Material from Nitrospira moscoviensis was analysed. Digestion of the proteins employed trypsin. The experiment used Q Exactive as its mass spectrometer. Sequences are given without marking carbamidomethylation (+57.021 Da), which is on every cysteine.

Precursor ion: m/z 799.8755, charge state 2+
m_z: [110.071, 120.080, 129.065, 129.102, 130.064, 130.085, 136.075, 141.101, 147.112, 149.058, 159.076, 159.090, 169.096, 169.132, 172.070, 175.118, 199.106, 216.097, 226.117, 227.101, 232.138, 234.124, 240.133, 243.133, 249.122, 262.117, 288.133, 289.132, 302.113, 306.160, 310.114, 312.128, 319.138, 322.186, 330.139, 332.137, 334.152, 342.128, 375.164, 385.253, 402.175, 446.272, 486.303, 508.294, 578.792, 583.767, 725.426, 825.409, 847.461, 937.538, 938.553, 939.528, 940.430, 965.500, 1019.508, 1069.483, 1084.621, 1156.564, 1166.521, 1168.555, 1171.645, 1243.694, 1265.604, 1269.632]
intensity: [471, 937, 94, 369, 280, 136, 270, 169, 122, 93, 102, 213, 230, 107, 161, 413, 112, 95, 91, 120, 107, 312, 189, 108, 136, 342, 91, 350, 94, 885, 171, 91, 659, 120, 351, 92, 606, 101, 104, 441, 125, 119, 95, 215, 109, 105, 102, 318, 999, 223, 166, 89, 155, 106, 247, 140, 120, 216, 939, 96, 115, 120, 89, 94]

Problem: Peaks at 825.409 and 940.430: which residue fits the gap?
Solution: For a gap of 115.021, the match is aspartate (D), with residue mass 115.027.

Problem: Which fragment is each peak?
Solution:
m/z 175.118: y1+ +R
m/z 446.272: y4+ +SAL
m/z 825.409: y7+ +YSE
m/z 940.430: y8+ +D
m/z 1069.483: y9+ +E
m/z 1166.521: y10+ +P
m/z 583.767: y10++
m/z 1265.604: y11+ +V
m/z 334.152: b2+ +WF
m/z 306.160: a2+
m/z 342.128: internal PED
m/z 120.080: immonium F
m/z 136.075: immonium Y
m/z 159.090: immonium W

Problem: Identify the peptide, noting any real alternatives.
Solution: WFVPEDYSESALR
Posterior probability: 0.99

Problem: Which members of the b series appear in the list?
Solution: b2.

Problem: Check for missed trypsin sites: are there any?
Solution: There are none.

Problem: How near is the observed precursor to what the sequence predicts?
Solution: Calculated m/z 799.8779 implies an error of -3.0 ppm.